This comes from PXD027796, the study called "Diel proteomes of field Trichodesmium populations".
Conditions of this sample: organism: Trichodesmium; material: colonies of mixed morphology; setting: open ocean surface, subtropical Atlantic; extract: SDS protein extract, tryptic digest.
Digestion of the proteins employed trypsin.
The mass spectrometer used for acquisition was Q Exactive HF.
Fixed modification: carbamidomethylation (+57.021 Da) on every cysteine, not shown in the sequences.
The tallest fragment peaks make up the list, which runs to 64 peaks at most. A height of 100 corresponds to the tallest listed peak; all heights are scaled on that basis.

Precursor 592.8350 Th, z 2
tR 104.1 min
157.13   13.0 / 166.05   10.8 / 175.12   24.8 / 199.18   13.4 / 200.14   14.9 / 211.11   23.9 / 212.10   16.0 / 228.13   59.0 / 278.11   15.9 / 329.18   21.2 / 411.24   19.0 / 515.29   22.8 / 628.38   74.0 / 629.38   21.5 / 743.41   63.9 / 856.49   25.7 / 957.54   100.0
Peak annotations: 175.12 -> y1 +R, 515.29 -> y5, 628.38 -> y6 +I, 743.41 -> y7 +D, 856.49 -> y8 +L, 957.54 -> y9 +T, 228.13 -> b2 +VQ, 329.18 -> b3 +T, 411.24 -> y4-NH3, 211.11 -> b2-NH3, 200.14 -> a2
Leading candidate: VQTLDISPVGR (high)
Precursor error: -0.5 ppm
Cleavages seen: 6 of 10
Residues whose order the peaks leave open: V1-Q2, S7-G10